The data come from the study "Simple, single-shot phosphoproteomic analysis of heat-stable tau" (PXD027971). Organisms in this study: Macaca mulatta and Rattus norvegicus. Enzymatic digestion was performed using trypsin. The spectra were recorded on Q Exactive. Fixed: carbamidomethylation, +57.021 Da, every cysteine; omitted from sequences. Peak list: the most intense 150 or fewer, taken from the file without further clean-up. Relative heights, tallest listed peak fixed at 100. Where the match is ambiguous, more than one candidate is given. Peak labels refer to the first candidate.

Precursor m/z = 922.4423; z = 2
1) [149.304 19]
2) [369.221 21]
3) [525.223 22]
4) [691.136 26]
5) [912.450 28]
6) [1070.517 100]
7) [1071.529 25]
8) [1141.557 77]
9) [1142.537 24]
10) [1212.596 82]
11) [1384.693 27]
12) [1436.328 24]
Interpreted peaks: 369.22 y3 +PPR, 912.45 y9, 1070.52 y11 +GT, 1141.56 y12 +A, 1212.60 y13 +A, 1384.69 y15 +TA, 1071.53 y11 isotope
First choice: EATGTTAAAGTGGATEQPPR
Match probability: 90%
PTMs: none
Elemental formula: C74H122N24O31
Monoisotopic mass: 1842.8708 Da
Error: -0.4 ppm
Matched intensity: 76%
Bond coverage: 6 of 19